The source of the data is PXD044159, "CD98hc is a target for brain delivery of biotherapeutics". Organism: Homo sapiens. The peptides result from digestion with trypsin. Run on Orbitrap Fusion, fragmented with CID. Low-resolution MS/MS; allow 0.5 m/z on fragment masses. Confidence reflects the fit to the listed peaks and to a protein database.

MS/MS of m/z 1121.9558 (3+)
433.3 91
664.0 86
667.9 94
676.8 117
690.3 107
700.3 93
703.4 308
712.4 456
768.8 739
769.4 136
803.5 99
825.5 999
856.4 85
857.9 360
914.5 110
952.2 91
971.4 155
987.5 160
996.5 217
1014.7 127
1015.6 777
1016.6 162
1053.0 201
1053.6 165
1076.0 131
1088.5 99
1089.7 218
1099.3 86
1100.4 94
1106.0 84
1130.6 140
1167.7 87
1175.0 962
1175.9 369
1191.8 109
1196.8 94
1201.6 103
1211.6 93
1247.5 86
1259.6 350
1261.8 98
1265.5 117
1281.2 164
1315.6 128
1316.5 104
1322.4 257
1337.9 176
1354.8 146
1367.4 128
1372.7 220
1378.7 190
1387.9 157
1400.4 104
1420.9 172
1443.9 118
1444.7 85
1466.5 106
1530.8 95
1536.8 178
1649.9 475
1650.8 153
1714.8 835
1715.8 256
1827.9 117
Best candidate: [TMT6plex]-K[TMT6plex]YDLESASAILPSSAIEDPDLGSLGK[TMT6plex]
Estimated confidence: 0.99
Elemental formula: C141[13C]12H250N31[15N]3O49
Mass error: +0.8 ppm
Share of listed intensity explained: 71%
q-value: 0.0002
Taxon: Homo sapiens
Observed mass: 3362.846 Da
Stretches of unproven order: K1-S8, P12-S13, P19-D20, G22-L24, G25-K26
What each peak is: 825.5 = b11++, 1175.0 = b18++, 1714.8 = y15, 1015.6 = y8, 768.8 = b10++, 1649.9 = b11, 712.4 = b9++, 857.9 = y15++, 1259.6 = y10, 1715.8 = y15 isotope, 1372.7 = y11, 1089.7 = b5-H2O, 996.5 = b15++, 1053.0 = b16++, 1536.8 = b10, 1337.9 = b21++, 1281.2 = b20++, 1016.6 = y8 isotope, 987.5 = b15-H2O++, 971.4 = y17++, 1650.8 = b11 isotope, 1354.8 = y11-H2O, 1130.6 = y9, 1443.9 = y12, 1827.9 = y16, 676.8 = b8++, 914.5 = y16++, 690.3 = y5, 1466.5 = b24++, 803.5 = y6, 1530.8 = y13, 433.3 = y2, 952.2 = b14-H2O++, 1444.7 = y12 isotope